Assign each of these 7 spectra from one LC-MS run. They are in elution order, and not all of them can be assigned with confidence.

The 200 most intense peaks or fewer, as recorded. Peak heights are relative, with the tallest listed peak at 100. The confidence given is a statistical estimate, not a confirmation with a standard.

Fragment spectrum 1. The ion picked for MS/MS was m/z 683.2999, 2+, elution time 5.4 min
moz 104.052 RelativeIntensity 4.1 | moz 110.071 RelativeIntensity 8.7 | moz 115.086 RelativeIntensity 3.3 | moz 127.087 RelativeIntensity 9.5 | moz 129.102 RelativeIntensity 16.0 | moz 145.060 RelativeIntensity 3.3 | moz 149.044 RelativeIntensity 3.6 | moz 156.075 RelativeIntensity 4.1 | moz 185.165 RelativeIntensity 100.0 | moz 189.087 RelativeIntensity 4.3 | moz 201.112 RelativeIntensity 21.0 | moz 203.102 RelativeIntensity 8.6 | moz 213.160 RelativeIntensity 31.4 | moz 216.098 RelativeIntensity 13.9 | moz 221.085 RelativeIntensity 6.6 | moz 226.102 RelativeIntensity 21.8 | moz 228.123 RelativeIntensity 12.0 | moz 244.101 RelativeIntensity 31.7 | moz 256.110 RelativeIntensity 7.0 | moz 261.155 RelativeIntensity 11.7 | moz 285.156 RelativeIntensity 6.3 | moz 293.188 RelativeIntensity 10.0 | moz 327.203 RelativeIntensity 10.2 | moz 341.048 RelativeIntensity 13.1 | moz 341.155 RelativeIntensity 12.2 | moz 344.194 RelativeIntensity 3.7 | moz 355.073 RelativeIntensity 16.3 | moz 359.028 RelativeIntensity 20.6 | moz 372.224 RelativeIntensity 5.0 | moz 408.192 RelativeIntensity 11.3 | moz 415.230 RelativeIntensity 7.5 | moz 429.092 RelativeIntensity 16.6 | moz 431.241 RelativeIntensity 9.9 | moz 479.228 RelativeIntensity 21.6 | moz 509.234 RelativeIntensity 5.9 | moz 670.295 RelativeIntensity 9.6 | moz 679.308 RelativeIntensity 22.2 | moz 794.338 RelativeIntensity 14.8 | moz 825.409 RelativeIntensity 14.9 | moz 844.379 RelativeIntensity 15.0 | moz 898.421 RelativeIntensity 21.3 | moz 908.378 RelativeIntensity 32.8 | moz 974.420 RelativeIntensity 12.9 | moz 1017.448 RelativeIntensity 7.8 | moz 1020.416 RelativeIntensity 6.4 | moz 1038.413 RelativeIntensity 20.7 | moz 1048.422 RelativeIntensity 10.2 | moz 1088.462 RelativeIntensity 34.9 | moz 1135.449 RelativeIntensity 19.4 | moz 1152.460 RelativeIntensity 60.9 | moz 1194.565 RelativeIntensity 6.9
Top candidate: VINEDDAEAM[Oxidation]NK as its M+1 isotope 0.90
Ion assignments: 185.165 [a2], 1152.460 [y10], 213.160 [b2], 679.308 [y6], 479.228 [y4], 1038.413 [y9], 129.102 [y1-H2O], 794.338 [y7], 261.155 [y2], 408.192 [y3], 327.203 [b3], 415.230 [y4-CH4SO], 104.052 [immonium M], 344.194 [y3-CH4SO]

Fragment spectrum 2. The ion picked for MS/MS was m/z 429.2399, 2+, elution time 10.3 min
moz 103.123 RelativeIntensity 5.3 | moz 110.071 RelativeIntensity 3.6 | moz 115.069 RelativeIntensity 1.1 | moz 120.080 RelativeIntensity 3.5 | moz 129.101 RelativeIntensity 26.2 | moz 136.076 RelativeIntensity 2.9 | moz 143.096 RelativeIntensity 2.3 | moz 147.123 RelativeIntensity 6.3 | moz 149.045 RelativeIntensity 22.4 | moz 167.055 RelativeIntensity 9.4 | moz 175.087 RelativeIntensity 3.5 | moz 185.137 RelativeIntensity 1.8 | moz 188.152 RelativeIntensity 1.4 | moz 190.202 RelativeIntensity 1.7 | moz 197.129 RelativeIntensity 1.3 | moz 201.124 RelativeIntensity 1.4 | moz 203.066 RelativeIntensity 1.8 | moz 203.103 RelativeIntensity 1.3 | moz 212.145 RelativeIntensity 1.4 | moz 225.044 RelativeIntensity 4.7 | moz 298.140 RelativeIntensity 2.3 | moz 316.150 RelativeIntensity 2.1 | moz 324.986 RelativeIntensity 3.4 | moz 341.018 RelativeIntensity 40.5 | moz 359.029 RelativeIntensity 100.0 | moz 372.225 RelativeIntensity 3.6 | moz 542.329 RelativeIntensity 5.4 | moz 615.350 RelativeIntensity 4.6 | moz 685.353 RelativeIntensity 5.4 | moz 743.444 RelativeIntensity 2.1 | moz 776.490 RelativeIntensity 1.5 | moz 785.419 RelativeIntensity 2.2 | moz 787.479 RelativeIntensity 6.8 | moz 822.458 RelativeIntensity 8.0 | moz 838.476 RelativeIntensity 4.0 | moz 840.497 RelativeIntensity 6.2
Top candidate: DSLIGPGAK 0.55
Ion assignments: 129.101 [y1-H2O], 542.329 [y6], 372.225 [y4], 298.140 [b3-H2O], 316.150 [b3], 203.066 [b2], 201.124 [y2-NH3]

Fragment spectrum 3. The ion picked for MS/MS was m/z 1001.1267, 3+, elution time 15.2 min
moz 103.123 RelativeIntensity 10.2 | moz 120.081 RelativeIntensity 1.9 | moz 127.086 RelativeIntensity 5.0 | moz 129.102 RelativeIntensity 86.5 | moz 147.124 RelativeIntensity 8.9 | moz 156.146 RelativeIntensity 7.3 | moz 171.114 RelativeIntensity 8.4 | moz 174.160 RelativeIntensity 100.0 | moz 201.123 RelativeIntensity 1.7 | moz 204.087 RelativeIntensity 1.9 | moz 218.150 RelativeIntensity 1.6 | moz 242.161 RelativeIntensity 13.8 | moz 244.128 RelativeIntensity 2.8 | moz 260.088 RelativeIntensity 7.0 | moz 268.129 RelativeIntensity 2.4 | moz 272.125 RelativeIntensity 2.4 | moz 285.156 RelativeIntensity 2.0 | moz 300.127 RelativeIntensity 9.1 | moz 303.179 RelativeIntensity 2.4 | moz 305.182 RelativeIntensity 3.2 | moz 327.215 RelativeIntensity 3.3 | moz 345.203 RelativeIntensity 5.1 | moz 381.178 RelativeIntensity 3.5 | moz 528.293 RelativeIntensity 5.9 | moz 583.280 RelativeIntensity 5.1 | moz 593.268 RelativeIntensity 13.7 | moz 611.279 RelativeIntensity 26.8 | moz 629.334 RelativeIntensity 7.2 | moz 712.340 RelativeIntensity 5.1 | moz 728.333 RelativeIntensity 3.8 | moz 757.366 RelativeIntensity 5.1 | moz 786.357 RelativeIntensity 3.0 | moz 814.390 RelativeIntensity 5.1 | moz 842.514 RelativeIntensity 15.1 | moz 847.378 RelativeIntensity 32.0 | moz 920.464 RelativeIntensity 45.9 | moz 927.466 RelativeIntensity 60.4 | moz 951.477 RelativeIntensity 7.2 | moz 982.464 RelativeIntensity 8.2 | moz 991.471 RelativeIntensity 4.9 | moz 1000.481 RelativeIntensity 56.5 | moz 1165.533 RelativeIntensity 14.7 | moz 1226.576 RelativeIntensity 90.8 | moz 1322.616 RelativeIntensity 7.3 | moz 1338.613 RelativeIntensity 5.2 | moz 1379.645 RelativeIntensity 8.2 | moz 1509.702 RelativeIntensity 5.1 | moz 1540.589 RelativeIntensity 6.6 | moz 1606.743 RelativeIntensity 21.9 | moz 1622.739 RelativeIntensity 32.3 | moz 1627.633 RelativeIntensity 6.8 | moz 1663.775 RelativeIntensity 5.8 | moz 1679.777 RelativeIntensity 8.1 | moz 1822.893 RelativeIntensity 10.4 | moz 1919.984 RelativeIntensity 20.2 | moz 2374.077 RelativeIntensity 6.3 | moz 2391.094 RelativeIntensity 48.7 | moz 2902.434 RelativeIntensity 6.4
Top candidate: GPP[Oxidation]GASGAP[Oxidation]GPQGFQGPPGEP[Oxidation]GEP[Oxidation]GQTGPAGAR 0.20; or GPP[Oxidation]GASGAPGPQGFQGPP[Oxidation]GEP[Oxidation]GEP[Oxidation]GQTGPAGAR 0.10; or GPP[Oxidation]GASGAPGPQGFQGP[Oxidation]PGEP[Oxidation]GEP[Oxidation]GQTGPAGAR 0.10
The peaks do not settle the modification site.
Ion assignments under the best match: 1226.576 [y13], 927.466 [y10], 2391.094 [y25], 611.279 [b8], 1606.743 [y17], 593.268 [b8-H2O], 629.334 [y7], 2374.077 [y25-NH3], 528.293 [y6], 1663.775 [y18], 1338.613 [b15], 1509.702 [y16], 127.086 [a2], 381.178 [int PPGE], 268.129 [b3], 303.179 [y3], 120.081 [immonium F]

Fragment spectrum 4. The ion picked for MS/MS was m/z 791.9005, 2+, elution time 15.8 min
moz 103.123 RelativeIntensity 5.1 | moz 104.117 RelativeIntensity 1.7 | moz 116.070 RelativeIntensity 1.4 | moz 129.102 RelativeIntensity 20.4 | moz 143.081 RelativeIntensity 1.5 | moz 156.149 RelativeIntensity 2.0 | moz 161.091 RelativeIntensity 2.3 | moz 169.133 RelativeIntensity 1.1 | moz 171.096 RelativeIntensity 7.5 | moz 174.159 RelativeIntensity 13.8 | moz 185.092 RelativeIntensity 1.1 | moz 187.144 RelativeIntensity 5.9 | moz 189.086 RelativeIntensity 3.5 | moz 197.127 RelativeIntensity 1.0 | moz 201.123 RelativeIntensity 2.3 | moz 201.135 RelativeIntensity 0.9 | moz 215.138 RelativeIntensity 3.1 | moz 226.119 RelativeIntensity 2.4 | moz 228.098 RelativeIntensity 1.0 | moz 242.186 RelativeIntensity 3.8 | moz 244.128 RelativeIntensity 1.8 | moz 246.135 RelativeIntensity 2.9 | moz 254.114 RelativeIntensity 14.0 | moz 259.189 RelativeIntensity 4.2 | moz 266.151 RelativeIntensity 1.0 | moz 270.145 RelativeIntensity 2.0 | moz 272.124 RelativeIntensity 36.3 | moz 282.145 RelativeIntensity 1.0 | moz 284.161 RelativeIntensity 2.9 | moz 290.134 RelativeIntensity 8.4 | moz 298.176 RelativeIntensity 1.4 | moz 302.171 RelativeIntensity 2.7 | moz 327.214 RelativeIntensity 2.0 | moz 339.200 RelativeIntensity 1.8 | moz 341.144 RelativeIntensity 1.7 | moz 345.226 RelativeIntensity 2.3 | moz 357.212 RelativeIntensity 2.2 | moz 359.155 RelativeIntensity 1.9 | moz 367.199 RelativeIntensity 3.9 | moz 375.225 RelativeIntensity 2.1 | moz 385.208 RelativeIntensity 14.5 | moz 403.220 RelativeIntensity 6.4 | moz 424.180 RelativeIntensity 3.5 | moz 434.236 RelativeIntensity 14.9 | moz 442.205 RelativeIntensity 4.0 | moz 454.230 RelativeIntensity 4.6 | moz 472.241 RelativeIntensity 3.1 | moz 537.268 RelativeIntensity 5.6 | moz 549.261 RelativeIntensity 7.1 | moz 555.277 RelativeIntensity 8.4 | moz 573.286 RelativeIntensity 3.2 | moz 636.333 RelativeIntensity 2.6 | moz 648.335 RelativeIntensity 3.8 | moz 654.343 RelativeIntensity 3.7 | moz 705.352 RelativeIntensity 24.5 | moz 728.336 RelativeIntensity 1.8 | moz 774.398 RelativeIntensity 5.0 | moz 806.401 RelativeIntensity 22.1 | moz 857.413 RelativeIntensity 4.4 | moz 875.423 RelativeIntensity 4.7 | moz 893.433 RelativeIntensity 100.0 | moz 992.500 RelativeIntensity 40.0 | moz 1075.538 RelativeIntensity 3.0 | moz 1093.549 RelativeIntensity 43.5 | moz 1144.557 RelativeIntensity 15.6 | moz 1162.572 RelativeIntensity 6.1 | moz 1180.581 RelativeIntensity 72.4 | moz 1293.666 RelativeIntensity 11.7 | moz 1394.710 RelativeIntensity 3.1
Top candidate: KHHSTIVYHWM[Oxidation]K 0.35
Ion assignments: 1180.581 [y9], 1093.549 [y8], 992.500 [y7], 129.102 [y1-H2O], 385.208 [b3-H2O], 403.220 [b3], 1162.572 [y9-H2O], 573.286 [b5-H2O], 472.241 [b4-H2O], 1075.538 [y8-H2O], 284.161 [int STI-H2O], 302.171 [int STI], 636.333 [b10-H2O²⁺], 375.225 [a3]

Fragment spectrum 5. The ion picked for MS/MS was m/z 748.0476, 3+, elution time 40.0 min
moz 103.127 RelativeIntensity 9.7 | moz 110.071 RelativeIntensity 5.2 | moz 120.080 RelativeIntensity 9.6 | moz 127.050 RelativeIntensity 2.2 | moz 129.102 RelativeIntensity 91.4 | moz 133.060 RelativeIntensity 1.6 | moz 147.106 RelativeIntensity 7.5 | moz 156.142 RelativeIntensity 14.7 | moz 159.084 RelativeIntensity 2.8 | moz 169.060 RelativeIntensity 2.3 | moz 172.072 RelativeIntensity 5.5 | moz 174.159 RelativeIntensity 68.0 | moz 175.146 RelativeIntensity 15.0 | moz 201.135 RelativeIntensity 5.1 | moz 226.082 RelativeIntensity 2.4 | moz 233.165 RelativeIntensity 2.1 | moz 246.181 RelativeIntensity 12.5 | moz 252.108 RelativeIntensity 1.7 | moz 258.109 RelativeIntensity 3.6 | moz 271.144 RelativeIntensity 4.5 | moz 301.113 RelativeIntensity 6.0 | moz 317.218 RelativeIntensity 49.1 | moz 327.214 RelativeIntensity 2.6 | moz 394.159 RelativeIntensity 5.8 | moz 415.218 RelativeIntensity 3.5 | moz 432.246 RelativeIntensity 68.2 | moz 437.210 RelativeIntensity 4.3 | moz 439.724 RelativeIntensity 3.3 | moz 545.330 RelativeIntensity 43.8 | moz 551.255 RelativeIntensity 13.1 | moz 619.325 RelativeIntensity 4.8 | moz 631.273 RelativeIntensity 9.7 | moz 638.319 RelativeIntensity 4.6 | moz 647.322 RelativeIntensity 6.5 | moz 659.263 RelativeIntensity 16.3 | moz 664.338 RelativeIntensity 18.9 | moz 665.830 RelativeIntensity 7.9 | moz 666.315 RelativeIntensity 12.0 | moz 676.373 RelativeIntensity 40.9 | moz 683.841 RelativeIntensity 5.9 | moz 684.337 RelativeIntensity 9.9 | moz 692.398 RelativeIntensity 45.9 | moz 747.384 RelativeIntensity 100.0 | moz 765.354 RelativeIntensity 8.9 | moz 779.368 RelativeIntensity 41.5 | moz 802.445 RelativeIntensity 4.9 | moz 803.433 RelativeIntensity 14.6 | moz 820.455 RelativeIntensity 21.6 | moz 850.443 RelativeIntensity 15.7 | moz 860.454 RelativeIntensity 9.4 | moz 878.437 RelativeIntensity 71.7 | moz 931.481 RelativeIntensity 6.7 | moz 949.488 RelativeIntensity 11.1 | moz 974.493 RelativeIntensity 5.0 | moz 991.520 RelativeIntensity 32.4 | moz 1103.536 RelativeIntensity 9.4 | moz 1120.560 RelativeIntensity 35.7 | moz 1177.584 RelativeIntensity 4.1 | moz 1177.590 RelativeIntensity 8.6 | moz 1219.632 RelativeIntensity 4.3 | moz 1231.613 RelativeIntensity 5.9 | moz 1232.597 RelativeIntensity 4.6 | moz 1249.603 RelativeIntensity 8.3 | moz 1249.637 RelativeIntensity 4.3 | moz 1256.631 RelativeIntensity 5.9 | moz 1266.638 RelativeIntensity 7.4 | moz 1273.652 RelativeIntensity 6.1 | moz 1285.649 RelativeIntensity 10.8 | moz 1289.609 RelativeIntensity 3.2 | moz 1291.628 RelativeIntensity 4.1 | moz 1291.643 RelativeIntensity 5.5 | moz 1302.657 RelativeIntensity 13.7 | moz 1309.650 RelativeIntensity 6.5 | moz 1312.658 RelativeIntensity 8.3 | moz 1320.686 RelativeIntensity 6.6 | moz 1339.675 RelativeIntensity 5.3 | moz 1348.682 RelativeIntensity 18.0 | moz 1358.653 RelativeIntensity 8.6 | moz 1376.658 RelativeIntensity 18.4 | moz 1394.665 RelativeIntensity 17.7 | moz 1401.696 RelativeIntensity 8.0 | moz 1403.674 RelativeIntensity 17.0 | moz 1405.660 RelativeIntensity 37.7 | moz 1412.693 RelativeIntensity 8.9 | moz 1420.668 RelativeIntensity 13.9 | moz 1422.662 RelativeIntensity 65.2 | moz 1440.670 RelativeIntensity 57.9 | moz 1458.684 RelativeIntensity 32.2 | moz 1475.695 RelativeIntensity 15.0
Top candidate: none found

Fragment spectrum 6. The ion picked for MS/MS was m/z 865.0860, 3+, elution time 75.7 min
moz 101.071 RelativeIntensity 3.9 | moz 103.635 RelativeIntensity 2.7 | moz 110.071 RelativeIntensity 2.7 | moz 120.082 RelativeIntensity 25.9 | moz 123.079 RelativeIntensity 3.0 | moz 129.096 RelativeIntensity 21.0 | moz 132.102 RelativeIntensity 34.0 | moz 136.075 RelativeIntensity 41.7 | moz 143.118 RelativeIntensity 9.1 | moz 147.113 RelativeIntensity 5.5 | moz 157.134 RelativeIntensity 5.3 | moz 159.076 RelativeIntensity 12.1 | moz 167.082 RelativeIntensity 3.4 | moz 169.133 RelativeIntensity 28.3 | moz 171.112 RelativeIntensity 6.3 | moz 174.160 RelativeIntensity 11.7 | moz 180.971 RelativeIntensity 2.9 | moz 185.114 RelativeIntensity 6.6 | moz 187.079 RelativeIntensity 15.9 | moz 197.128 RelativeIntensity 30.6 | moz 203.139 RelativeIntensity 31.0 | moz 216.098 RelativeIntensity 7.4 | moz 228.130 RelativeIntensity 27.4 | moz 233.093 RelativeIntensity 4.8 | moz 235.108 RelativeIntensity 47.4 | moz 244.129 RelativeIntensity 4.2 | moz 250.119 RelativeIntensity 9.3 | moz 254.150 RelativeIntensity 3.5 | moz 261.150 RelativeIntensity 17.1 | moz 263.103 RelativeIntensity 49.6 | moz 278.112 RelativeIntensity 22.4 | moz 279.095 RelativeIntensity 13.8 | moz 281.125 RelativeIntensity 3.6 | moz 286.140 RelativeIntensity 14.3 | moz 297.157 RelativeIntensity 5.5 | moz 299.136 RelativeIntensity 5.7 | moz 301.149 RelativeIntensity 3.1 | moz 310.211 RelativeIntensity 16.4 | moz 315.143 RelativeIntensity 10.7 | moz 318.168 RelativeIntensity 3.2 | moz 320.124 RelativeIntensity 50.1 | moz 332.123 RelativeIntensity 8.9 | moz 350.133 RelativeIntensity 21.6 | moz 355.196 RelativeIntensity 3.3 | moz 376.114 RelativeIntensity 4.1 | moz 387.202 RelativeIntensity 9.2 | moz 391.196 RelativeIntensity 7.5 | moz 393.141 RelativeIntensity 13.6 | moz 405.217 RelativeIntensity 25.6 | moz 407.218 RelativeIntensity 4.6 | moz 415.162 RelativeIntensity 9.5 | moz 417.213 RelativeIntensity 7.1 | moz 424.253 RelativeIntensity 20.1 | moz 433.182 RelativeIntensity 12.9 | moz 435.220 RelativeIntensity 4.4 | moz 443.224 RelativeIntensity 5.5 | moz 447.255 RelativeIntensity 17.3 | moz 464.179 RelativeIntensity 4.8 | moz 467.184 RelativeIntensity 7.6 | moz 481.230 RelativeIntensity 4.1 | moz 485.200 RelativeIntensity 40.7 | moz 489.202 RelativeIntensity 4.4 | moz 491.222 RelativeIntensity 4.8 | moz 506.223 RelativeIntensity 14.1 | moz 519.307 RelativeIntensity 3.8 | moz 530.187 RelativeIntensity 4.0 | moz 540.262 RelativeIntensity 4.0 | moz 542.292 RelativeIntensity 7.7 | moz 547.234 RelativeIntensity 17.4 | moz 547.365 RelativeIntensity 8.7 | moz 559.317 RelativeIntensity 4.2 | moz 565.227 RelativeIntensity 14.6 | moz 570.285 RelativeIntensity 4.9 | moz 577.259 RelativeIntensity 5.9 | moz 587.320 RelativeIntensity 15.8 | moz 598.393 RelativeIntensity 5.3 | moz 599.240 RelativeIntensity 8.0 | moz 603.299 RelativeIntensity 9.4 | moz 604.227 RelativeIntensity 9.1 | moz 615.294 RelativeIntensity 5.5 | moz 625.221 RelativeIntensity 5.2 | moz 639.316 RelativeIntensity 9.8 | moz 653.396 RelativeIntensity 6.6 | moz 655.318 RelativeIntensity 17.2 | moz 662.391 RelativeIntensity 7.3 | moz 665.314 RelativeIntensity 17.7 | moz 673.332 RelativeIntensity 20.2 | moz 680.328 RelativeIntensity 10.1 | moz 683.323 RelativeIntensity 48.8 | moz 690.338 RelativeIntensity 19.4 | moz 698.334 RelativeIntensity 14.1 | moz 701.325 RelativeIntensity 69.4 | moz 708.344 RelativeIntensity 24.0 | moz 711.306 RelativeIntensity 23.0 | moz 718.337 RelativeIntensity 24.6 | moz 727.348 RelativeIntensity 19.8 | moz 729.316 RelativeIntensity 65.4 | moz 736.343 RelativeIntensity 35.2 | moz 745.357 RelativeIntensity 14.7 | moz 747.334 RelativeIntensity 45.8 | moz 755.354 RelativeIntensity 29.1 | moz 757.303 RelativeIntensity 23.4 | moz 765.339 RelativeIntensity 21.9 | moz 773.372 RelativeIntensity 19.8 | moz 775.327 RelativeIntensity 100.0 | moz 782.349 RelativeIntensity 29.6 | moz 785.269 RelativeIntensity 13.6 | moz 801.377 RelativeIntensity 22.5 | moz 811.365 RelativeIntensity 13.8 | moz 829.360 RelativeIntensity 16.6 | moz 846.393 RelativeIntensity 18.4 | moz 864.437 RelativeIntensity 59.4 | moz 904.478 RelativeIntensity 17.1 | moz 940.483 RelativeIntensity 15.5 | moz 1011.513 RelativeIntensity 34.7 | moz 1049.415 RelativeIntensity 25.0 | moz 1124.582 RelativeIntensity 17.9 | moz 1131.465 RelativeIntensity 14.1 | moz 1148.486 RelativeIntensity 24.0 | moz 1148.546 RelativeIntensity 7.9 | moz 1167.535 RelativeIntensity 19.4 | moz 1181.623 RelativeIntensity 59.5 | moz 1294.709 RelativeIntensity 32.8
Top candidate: DFSTNPNSADVVLNSQPVLNYDAL 0.90
Ion assignments: 263.103 [b2], 235.108 [a2], 136.075 [immonium Y], 485.200 [int PNSAD], 132.102 [y1], 203.139 [y2], 120.082 [immonium F], 1049.415 [b10], 1148.486 [b11], 350.133 [b3], 424.253 [int PVLN], 690.338 [y6-H2O], 904.478 [y8], 310.211 [int PVL], 587.320 [int PVLNY], 565.227 [b5], 286.140 [int ADV], 1131.465 [b11-NH3], 506.223 [int LNYD], 393.141 [int NYD], 332.123 [b3-H2O], 391.196 [int LNY], 577.259 [y5-H2O], 299.136 [int PNS], 443.224 [int LNSQ], 464.179 [int NYDA], 481.230 [y4], 101.071 [immonium Q], 281.125 [int PNS-H2O], 318.168 [y3]

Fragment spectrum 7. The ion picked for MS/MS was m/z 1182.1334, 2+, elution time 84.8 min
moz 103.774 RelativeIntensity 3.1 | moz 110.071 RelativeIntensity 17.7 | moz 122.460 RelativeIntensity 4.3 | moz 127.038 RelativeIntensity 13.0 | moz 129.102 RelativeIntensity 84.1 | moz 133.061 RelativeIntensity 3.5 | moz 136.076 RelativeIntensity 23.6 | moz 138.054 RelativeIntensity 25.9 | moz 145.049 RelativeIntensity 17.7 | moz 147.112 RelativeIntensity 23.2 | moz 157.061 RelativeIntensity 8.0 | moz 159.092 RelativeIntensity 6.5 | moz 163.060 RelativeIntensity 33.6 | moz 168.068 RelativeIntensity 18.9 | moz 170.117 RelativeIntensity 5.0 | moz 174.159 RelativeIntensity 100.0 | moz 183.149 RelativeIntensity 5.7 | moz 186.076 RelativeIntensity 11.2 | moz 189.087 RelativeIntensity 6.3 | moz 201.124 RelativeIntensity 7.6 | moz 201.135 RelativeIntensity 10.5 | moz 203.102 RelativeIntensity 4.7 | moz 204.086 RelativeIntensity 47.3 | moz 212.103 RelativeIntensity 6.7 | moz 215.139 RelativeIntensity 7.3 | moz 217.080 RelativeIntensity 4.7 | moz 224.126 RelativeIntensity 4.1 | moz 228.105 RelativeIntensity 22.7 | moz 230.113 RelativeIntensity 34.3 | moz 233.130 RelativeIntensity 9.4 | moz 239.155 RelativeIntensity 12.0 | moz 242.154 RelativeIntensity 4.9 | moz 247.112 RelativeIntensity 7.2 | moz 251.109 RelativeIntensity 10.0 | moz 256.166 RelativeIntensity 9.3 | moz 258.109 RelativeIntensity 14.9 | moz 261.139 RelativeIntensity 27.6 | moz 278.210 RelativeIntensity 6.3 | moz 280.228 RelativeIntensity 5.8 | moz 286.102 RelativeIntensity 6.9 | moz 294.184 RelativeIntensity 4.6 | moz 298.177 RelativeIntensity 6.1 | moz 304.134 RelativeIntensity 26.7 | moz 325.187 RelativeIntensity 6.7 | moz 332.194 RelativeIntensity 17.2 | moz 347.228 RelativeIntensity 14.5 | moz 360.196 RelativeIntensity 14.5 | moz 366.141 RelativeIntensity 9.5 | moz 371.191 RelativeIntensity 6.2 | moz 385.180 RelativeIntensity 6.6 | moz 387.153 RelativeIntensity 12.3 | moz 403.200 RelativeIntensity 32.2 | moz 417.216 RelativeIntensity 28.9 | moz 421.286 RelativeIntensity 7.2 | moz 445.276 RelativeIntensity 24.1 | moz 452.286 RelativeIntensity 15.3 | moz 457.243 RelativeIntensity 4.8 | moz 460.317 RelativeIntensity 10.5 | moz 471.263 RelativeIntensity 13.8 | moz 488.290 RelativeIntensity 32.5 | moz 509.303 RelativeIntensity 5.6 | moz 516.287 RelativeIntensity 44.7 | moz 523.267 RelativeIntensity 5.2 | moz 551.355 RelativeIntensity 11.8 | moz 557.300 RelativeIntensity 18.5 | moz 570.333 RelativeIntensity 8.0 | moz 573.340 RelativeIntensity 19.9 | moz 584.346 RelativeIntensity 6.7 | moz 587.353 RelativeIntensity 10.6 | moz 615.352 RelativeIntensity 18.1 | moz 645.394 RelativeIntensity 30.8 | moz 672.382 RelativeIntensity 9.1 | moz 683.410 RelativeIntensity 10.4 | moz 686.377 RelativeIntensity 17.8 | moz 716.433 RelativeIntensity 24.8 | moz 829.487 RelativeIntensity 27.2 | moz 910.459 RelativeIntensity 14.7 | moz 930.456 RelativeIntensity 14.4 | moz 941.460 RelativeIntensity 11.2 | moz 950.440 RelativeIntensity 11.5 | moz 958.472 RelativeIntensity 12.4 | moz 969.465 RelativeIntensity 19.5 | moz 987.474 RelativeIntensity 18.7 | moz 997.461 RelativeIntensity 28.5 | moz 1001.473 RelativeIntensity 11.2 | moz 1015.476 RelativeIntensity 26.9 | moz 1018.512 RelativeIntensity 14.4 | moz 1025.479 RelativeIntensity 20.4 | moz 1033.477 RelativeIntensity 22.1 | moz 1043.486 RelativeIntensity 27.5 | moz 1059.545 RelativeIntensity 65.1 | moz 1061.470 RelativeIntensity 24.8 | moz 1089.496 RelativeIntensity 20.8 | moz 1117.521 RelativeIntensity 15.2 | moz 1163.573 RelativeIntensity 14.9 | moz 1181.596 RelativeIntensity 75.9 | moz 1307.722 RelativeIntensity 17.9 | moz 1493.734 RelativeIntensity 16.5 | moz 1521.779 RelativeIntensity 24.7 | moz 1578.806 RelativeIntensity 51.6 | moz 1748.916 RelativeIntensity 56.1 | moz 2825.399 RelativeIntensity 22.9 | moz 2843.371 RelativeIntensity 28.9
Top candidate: VGVM[Oxidation]LVGLGGNN[Deamidated]GTTFLASILANK 0.75; or VGVM[Oxidation]LVGLGGN[Deamidated]NGTTFLASILANK 0.20
The peaks do not settle the modification site.
Ion assignments under the best match: 129.102 [a2], 1748.916 [y18], 1578.806 [y16], 516.287 [b5], 488.290 [a5], 403.200 [b4], 645.394 [y6], 417.216 [int GVM[Oxidation]L], 304.134 [int GVM[Oxidation]], 716.433 [y7], 1521.779 [y15], 445.276 [y4], 147.112 [y1], 615.352 [b6], 332.194 [y3], 452.286 [b5-CH4SO], 360.196 [int VM[Oxidation]L], 551.355 [b6-CH4SO], 256.166 [b3], 672.382 [b7]

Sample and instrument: The digestion used trypsin.